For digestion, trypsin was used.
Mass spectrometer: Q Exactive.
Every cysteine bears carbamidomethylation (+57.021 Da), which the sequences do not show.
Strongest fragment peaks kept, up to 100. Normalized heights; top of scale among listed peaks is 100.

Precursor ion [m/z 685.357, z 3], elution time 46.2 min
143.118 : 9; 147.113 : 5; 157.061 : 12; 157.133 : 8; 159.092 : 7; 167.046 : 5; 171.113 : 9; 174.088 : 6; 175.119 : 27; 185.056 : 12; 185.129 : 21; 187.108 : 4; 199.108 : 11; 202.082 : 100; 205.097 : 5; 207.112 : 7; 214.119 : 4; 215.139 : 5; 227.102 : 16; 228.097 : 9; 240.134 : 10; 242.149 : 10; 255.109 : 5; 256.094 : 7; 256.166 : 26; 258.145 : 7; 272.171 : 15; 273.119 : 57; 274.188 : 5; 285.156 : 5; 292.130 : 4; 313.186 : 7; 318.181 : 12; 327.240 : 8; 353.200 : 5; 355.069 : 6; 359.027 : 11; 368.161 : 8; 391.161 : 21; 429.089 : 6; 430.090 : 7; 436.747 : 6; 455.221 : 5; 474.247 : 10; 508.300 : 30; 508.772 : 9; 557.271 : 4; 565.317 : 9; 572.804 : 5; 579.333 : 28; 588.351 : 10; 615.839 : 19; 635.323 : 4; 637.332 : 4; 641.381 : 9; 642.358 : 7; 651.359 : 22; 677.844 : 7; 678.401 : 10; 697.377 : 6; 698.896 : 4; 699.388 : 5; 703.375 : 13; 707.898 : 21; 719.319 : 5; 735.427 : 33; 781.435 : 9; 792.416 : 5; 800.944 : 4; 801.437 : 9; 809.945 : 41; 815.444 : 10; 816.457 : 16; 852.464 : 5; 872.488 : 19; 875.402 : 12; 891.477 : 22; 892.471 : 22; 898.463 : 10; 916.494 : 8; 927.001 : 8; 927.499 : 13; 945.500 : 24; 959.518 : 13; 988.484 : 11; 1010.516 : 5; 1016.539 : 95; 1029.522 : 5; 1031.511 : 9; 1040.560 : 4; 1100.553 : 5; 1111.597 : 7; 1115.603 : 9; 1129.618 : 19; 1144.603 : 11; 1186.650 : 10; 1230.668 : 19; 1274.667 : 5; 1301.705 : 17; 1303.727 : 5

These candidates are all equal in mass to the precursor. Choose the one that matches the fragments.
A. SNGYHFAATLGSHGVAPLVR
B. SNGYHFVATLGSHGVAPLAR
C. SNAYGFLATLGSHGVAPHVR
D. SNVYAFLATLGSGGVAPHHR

Choice C (SNAYGFLATLGSHGVAPHVR). The b and y ions that match come to 4 for A, 3 for B, 24 for C and 3 for D.

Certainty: secure, 99%
Fragment assignments:
175.119  y(1) +R
274.188  y(2) +V
508.300  y(4) +PH
579.333  y(5) +A
678.401  y(6) +V
735.427  y(7) +G
872.488  y(8) +H
436.747  y(8)++
959.518  y(9) +S
1016.539  y(10) +G
508.772  y(10)++
1129.618  y(11) +L
565.317  y(11)++
1230.668  y(12) +T
615.839  y(12)++
1301.705  y(13) +A
651.359  y(13)++
707.898  y(14)++ +L
781.435  y(15)++ +F
809.945  y(16)++ +G
891.477  y(17)++ +Y
927.001  y(18)++ +A
202.082  b(2) +SN
273.119  b(3) +A
642.358  y(13)-H2O++
698.896  y(14)-H2O++
699.388  y(14)-NH3++
800.944  y(16)-H2O++
801.437  y(16)-NH3++
185.056  b(2)-NH3
255.109  b(3)-H2O
256.094  b(3)-NH3
174.088  a(2)
143.118  internal-LG-CO
157.133  internal-LA-CO
171.113  internal-LG
185.129  internal-LA
205.097  internal-GF
215.139  internal-TL
240.134  internal-LGS-H2O
258.145  internal-LGS
292.130  internal-AYG
318.181  internal-GFL
368.161  internal-YGF
927.499  y(18)++ isotope